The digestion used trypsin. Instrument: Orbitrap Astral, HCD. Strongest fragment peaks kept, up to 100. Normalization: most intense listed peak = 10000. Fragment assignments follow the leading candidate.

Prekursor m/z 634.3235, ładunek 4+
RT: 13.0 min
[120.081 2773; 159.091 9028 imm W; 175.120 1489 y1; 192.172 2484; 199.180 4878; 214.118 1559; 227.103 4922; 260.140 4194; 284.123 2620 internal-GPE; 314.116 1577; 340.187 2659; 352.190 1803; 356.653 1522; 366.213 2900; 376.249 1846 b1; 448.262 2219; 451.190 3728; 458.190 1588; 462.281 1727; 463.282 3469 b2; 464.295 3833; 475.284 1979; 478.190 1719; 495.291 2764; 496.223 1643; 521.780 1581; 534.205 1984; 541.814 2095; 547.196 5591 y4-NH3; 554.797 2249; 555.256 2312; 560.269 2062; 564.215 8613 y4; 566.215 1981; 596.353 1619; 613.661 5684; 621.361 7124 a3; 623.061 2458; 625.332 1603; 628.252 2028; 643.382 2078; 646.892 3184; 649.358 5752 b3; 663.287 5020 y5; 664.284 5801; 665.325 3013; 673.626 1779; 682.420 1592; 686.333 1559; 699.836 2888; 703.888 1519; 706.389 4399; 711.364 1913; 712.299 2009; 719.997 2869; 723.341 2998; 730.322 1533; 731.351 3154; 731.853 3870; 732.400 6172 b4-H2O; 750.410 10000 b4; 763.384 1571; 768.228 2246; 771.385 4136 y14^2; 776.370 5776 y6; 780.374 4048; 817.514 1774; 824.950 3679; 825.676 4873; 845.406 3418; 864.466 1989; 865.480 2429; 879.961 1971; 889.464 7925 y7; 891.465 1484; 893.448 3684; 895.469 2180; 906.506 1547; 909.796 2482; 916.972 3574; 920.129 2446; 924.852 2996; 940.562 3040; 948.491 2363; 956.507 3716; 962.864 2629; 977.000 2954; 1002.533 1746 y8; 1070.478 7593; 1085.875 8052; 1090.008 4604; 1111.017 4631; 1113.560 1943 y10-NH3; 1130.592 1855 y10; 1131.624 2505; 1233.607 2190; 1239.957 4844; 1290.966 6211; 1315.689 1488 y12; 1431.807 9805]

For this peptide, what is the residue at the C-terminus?
Residue: arginine (R).

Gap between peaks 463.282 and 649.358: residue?
The distance between the peaks is 186.076, which fits the residue mass of tryptophan (W), 186.079.

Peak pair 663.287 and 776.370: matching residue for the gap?
The separation is 113.083, consistent with leucine or isoleucine (L/I) at residue mass 113.084.

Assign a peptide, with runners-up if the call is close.
* [TMTpro]-ASWTWGPEGQGAILLVNC[Carbamidomethyl]DR: high